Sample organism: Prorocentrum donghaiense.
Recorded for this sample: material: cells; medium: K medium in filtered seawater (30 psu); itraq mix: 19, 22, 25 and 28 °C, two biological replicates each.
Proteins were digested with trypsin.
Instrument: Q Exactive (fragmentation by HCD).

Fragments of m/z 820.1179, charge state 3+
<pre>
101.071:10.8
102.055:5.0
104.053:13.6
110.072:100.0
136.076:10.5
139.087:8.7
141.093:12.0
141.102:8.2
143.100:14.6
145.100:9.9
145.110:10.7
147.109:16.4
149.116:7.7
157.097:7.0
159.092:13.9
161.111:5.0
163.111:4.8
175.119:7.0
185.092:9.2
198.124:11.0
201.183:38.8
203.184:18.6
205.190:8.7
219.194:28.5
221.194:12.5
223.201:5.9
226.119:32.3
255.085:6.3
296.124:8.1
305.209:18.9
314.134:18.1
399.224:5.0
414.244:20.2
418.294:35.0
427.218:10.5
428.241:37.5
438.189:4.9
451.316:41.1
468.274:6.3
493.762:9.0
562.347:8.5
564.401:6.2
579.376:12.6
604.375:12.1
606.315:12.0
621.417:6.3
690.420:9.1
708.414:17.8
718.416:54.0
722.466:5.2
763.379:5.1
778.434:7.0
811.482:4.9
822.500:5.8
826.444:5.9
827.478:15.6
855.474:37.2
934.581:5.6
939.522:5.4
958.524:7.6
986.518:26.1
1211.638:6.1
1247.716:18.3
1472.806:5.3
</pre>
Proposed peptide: [+304.2054]-LWNHMPQPSELLEQK[+304.2054] (confident, 99%)
Molecular formula: C97[13C]14H176N28[15N]2O30S; Monoisotopic mass: 2457.3300 Da; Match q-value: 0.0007; Order not fixed by the main ion series: P6-Q7, P8-E10
Peaks accounted for:
Imm-Q: 101.071
Imm-E: 102.055
Imm-M: 104.053
Imm-H: 110.072
internal PS-CO: 157.097
Imm-W: 159.092
internal PS: 185.092
internal PQ-CO: 198.124
internal PQ: 226.119
internal PSE-H2O: 296.124
internal PSE: 314.134
b1: 418.294
internal PSEL: 427.218
b4++: 428.241
internal WNH: 438.189
y1: 451.316
b5++: 493.762
y2-NH3: 562.347
y2: 579.376
b2: 604.375
b7++: 606.315
a3: 690.420
y3: 708.414
b3: 718.416
a4: 827.478
b4: 855.474
y5: 934.581
a5: 958.524
b5: 986.518
b7: 1211.638
y8: 1247.716
y10: 1472.806